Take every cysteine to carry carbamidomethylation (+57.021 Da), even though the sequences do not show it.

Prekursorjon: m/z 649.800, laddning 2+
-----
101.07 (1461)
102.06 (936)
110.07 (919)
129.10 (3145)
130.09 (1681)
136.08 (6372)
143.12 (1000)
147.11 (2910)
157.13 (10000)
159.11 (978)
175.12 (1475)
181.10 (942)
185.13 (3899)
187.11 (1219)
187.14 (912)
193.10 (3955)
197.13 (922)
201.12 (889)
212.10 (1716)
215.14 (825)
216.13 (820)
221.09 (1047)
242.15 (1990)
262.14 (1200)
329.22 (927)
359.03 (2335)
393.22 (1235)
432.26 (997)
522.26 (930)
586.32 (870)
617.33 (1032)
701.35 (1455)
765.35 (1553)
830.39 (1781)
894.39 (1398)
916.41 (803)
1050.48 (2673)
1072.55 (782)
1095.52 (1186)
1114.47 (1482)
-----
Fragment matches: [(147.11, "y1 +K"), (393.22, "y3 +M(+15.99)V"), (522.26, "y4 +E"), (765.35, "y6 +NE"), (894.39, "y7 +E"), (1114.47, "y9 +GY"), (185.13, "b2 +AL"), (242.15, "b3 +G"), (129.10, "y1-18"), (130.09, "y1-17"), (329.22, "y3-64"), (701.35, "y6-64"), (830.39, "y7-64"), (1050.48, "y9-64"), (157.13, "a2"), (193.10, "int GY-28"), (221.09, "int GY"), (102.06, "imm E"), (136.08, "imm Y")]
Likeliest peptide: ALGYENEEM(+15.99)VK [high]
Modifications: oxidation on M9
Formula: C55H87N13O21S
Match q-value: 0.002
Source protein: DNA-directed RNA polymerase subunit beta (rpoB, A0A291INM5)
Order taken from the database: A1-L2, N6-E7, M9-V10

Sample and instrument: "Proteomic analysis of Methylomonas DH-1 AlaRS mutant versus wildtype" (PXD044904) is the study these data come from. Species: Methylomonas sp. The study asks why a single-point mutation (L219M) in alanyl-tRNA synthetase raises lactate tolerance in the methanotroph Methylomonas sp. DH-1. Whole-cell proteomes of strains carrying wild-type AlaRS or AlaRS L219M were compared under normal growth and lactate stress. Sample conditions: strain: DH-1; material: cells; medium: nitrate mineral salts medium with 20% methane. Digestion protease: trypsin. Instrument = Q Exactive Plus; fragmentation = HCD.